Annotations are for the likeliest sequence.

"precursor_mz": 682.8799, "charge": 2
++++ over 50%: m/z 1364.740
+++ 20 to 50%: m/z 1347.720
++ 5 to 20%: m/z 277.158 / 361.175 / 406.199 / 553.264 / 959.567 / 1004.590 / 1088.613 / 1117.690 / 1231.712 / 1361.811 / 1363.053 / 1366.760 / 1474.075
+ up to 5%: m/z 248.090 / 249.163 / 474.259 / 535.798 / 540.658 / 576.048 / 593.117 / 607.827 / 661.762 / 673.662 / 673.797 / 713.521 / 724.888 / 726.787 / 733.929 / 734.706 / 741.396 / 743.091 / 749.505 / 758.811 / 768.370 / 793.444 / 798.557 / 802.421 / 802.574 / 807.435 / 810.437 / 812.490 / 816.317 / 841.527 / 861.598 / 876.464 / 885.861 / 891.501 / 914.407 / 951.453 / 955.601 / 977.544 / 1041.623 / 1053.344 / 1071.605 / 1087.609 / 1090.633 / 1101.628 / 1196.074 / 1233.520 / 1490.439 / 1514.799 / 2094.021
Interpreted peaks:
248.090: y2
361.175: y3
474.259: y4
812.490: y7
959.567: y8
1088.613: y9
277.158: b2
406.199: b3
553.264: b4
891.501: b7
1004.590: b8
1117.690: b9
1231.712: b10
1071.605: y9-NH3
535.798: y9-H2O^2+
249.163: a2
1364.740: precursor
Ranked matches: {"YLEFKPLLLND": "99%"}
Modifications: none | Share of listed intensity explained: 55% | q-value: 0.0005 | Neutral mass: 1363.745 Da | Residues the ladder does not order: Y1-L2, K5-L7

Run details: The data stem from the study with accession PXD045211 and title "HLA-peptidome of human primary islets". The sample comes from Homo sapiens. The sample: material: pancreatic islets; clinical group: non-diabetic donor; treatment: none (untreated); extract: HLA class I-bound peptides (W6/32 immunoprecipitation). These are peptides measured without any protease digest. MS instrument: timsTOF SCP.